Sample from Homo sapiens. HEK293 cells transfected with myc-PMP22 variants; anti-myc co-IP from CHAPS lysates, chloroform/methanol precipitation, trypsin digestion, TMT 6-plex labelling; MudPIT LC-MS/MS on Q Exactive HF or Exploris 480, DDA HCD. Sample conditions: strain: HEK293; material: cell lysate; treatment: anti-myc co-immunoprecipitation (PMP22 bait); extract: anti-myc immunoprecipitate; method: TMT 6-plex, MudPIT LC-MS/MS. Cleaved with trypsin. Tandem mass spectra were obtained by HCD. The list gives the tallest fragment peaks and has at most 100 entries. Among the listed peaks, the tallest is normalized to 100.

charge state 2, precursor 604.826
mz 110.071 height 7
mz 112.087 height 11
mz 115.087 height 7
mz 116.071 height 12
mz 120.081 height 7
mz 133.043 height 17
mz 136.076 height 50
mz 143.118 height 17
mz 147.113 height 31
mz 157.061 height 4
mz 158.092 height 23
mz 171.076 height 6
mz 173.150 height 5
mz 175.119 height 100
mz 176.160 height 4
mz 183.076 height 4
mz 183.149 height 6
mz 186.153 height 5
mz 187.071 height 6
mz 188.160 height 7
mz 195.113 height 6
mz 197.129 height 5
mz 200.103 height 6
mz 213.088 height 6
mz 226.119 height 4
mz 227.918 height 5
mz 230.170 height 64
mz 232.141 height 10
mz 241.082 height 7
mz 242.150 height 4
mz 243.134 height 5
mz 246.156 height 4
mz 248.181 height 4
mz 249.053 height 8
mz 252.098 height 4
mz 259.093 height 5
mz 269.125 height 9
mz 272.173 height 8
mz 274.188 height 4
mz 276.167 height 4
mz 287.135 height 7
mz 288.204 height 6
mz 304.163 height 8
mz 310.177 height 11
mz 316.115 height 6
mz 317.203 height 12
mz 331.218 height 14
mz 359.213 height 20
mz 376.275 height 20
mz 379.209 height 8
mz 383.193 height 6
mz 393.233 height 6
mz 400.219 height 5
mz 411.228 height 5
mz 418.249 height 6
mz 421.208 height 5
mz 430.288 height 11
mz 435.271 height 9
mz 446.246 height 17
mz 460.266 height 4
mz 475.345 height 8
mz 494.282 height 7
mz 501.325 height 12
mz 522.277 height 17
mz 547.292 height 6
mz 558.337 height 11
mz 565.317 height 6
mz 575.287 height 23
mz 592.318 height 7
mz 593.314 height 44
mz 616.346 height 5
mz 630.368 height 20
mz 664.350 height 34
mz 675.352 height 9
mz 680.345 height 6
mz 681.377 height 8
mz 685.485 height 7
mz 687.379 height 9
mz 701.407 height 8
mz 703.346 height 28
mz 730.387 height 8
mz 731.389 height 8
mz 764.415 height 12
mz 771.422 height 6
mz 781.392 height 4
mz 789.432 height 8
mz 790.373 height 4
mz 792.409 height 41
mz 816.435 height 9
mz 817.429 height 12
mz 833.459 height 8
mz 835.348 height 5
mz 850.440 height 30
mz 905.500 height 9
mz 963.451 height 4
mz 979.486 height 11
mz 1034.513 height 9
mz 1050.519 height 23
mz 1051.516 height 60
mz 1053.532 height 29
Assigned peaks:
* 175.119 = y1 +R
* 304.163 = y2 +E
* 616.346 = y5 +AQL
* 687.379 = y6 +A
* 850.440 = y7 +Y
* 359.213 = b1 +(tmt)-E
* 522.277 = b2 +Y
* 593.314 = b3 +A
* 664.350 = b4 +A
* 792.409 = b5 +Q
* 905.500 = b6 +L
* 158.092 = y1-17
* 287.135 = y2-17
* 400.219 = y3-17
* 331.218 = a1
* 494.282 = a2
* 565.317 = a3
* 764.415 = a5
* 112.087 = R-17 immonium
* 136.076 = Y immonium
* 230.170 = intact tag
Peptide call: (tmt)-EYAAQLER 99%
Mods: a TMT 6/10/11-plex tag on the N-terminus | Matched intensity: 41% | Backbone bonds with an ion: 7 of 7 | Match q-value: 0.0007 | Order not fixed by the main ion series: none